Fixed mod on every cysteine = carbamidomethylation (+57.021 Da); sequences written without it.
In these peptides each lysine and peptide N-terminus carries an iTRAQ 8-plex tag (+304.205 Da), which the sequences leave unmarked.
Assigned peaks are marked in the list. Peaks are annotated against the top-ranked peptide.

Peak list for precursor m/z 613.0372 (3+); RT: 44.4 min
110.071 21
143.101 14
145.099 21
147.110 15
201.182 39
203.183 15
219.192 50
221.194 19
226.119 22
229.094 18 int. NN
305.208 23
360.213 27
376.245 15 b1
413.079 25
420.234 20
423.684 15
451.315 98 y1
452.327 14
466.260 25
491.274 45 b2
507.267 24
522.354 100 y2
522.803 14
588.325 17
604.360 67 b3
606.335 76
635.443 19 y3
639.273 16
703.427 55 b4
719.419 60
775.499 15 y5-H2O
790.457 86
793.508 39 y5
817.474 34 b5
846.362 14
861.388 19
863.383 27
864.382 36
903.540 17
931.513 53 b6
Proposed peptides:
  ADLVNNLGTIAK | 99%
Modifications: only the fixed ones
Molecular formula: C67[13C]14H141N21[15N]2O24
Error: -1.8 ppm
Share of listed intensity explained: 42%
Neutral mass: 1836.090 Da
Order not fixed by the main ion series: G8-T9

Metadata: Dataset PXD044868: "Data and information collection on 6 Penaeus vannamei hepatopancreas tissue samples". Sample: Penaeus vannamei. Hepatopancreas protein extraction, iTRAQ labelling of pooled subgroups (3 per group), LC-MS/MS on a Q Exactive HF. Digestion was done with trypsin. Measured on Q Exactive HF.